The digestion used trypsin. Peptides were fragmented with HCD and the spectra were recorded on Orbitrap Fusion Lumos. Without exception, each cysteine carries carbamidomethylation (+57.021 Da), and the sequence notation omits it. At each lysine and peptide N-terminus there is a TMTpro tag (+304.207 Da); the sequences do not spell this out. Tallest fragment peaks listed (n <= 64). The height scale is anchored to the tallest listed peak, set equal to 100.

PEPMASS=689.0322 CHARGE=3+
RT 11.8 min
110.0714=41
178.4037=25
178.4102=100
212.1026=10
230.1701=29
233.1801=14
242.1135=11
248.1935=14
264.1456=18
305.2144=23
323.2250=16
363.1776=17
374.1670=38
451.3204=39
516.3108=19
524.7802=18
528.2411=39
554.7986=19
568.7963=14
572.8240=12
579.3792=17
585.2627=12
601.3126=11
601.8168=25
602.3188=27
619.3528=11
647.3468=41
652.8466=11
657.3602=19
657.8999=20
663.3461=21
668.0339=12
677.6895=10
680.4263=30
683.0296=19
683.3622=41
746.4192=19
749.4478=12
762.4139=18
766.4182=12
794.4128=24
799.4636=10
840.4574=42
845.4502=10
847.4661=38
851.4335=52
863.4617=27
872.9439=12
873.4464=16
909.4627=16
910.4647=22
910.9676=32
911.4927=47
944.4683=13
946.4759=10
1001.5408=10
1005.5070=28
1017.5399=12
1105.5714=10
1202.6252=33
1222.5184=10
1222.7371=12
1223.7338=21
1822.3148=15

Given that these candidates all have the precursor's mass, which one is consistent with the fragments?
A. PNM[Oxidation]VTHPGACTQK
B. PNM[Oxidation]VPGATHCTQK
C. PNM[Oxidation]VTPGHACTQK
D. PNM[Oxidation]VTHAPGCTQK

C = PNM[Oxidation]VTPGHACTQK. Compare the matched b and y ions: 11 for A, 7 for B, 14 for C and 10 for D.

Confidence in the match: secure, 99%
Ion assignments:
110.0714,immonium H
305.2144,whole tag
363.1776,PGHA internal
451.3204,y1
516.3108,b2
524.7802,y6++
568.7963,b8-H2O++
579.3792,y2
601.8168,y8++
602.3188,y8++ iso1
663.3461,b3
680.4263,y3
683.0296,prec-H2O+++
683.3622,prec-NH3+++
762.4139,b4
799.4636,b5-CH4SO
840.4574,y4
845.4502,b5-H2O
863.4617,b5
911.4927,y5
1017.5399,b7
1105.5714,y7
1202.6252,y8